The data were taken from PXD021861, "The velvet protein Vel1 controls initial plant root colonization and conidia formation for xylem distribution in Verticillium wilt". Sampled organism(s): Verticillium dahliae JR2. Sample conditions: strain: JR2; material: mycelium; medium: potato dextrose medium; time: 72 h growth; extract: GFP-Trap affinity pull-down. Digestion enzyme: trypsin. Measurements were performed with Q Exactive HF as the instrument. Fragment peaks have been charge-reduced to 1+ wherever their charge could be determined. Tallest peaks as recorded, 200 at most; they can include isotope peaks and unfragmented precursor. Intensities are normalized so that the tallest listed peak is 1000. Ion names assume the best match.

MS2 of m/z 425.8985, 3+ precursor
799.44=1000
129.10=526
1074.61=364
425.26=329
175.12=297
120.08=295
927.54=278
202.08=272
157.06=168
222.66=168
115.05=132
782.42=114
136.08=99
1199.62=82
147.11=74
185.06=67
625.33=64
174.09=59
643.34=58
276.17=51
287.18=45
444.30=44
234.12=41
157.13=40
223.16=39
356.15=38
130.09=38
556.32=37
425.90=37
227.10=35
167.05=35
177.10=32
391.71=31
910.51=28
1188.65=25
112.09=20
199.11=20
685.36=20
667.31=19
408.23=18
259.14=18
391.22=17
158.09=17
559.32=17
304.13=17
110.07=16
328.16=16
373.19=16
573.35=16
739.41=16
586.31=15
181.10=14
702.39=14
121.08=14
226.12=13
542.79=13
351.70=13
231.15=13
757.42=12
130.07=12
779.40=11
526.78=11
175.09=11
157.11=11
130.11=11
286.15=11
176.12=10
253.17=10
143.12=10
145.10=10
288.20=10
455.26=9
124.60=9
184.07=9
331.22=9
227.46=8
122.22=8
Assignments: 175.12 y1, 331.22 y2, 444.30 y3, 222.66 y3 2+, 573.35 y4, 287.18 y4 2+, 702.39 y5, 351.70 y5 2+, 799.44 y6, 927.54 y7, 1074.61 y8, 1188.65 y9, 202.08 b2, 157.11 y1-H2O, 158.09 y1-NH3, 556.32 y4-NH3, 685.36 y5-NH3, 782.42 y6-NH3, 391.22 y6-H2O 2+, 391.71 y6-NH3 2+, 910.51 y7-NH3, 455.26 y7-H2O 2+, 586.31 y9-NH3 2+, 184.07 b2-H2O, 185.06 b2-NH3, 174.09 a2, 425.90 prec 3+, 199.11 int PE-CO, 227.10 int PE, 276.17 int FK, 356.15 int PEE, 625.33 int PEELR, 112.09 imm. R-NH3, 120.08 imm. F, 121.08 imm. F isotope, 176.12 y1 isotope, 223.16 y3 2+ isotope
Proposed sequence: SNFKPEELRR (0.99)
Mods: none
Elemental formula: C55H90N18O17
Precursor mass error: +0.4 ppm
Backbone bonds with an ion: 9 of 9
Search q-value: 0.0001
Protein: Importin subunit alpha (BJF96_g5895, A0A2J8C101)
Stretches of unproven order: none